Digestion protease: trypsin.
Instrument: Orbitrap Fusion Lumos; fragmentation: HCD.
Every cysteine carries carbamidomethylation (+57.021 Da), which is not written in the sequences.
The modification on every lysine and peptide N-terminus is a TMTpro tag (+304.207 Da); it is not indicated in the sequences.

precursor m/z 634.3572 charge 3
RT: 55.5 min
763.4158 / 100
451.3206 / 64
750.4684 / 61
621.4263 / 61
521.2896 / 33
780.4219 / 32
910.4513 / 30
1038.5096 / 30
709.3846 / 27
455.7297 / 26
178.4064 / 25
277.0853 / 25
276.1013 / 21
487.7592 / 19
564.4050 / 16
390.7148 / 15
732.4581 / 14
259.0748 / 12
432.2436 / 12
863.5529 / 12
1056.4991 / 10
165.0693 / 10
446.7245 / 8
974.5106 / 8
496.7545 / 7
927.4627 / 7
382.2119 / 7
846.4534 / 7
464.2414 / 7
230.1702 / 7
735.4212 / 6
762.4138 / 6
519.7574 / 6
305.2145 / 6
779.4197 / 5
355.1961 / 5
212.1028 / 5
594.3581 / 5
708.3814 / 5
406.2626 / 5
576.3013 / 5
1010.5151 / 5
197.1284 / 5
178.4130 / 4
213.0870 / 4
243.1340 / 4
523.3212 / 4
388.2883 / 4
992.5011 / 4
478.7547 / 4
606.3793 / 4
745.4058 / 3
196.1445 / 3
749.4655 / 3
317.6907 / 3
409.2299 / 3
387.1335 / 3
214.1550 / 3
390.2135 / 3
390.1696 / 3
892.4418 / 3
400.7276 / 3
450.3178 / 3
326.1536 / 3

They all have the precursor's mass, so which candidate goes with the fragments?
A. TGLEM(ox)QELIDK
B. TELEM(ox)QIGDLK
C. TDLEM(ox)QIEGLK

Which one? C, TDLEM(ox)QIEGLK.

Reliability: high, 99%
Ion assignments: 451.3206 -> y1, 564.4050 -> y2, 621.4263 -> y3, 750.4684 -> y4, 863.5529 -> y5, 406.2626 -> b1, 521.2896 -> b2, 763.4158 -> b4, 910.4513 -> b5, 1038.5096 -> b6, 732.4581 -> y4-H2O, 745.4058 -> b4-H2O, 846.4534 -> b5-CH4SO, 892.4418 -> b5-H2O, 974.5106 -> b6-CH4SO, 606.3793 -> a3, 735.4212 -> a4, 1010.5151 -> a6, 243.1340 -> int. LE, 259.0748 -> int. EM(ox)-H2O, 276.1013 -> int. M(ox)Q, 277.0853 -> int. EM(ox), 390.1696 -> int. LEM(ox), 305.2145 -> whole tag